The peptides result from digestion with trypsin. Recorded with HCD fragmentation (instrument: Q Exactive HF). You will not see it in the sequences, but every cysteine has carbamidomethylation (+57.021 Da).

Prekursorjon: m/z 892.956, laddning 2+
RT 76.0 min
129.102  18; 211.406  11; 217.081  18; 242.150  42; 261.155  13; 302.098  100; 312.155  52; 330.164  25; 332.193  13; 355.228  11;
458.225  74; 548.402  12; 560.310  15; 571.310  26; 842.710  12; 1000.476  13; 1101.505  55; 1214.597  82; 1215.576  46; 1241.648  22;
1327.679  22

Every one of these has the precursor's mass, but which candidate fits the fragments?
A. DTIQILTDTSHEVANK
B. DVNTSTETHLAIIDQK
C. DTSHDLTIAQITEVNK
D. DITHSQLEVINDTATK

A, that is, DTIQILTDTSHEVANK.

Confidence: 99%
Interpreted peaks: y_2 (261.155); y_3 (332.193); y_5 (560.310); y_9 (1000.476); y_10 (1101.505); y_11 (1214.597); y_12 (1327.679); b_2 (217.081); b_3 (330.164); b_4 (458.225); b_5 (571.310); y_1-H2O (129.102); b_3-H2O (312.155); int. IQ (242.150)